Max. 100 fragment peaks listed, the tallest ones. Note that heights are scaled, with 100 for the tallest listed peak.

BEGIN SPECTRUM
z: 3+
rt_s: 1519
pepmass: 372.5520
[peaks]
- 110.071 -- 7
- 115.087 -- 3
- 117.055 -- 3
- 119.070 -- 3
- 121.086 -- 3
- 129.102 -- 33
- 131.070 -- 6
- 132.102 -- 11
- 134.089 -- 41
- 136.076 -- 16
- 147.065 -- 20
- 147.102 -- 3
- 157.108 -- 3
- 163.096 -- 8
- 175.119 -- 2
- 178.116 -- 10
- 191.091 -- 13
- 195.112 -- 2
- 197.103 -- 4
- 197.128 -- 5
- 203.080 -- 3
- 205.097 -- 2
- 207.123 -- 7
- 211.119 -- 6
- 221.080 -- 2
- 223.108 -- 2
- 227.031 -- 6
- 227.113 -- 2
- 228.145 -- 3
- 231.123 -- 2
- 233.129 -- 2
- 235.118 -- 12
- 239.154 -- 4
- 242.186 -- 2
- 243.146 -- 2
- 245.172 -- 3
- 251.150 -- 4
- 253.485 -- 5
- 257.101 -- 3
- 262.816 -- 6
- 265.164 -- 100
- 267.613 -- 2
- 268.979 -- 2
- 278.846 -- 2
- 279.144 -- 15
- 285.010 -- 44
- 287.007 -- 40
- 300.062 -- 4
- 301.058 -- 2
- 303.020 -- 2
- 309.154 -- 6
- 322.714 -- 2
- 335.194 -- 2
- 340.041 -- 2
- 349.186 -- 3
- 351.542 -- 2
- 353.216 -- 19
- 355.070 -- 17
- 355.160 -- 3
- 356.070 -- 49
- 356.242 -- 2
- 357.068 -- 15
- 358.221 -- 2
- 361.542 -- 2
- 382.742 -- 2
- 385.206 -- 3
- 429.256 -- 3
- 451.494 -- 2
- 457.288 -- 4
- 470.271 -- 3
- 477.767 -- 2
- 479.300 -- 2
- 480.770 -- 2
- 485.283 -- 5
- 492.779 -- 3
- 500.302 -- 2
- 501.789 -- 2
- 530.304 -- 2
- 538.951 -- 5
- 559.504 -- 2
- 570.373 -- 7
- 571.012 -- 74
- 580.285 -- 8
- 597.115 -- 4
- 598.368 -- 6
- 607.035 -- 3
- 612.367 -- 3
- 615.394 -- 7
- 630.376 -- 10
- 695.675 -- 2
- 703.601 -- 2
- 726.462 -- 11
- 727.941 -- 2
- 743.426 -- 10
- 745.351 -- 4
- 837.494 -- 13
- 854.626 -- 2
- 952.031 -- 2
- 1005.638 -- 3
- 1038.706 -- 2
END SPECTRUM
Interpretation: ARKELKEEL
ID confidence: 0.90
Modifications: none
Monoisotopic mass: 1114.6346 Da
Mass error: -0.4 ppm
Matched intensity: 9%
Cleavages seen: 6 of 8
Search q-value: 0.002
Protein: T-cell activation Rho GTPase-activating protein (TAGAP, Q8N103)
Organism: Homo sapiens
Peak labels:
132.102: y(1) +L
228.145: b(2) +AR
356.242: b(3) +K
485.283: b(4) +E
243.146: b(4)²⁺
598.368: b(5) +L
726.462: b(6) +K
492.779: b(8)²⁺ +EE
211.119: b(2)-NH3
837.494: b(7)-H2O
457.288: a(4)
570.373: a(5)

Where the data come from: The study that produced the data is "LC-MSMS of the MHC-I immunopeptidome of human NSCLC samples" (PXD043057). The sample derives from Homo sapiens. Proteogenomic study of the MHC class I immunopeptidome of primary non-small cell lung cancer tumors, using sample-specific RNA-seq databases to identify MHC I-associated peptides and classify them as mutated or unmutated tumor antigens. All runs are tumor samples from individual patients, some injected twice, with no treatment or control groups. Recorded for this sample: material: lung tumor tissue; clinical group: non-small cell lung carcinoma; extract: MHC class I immunoprecipitation (W6/32), eluted peptides. A protease was not used on the sample before the peptides were measured. Spectra were acquired on orbitrap.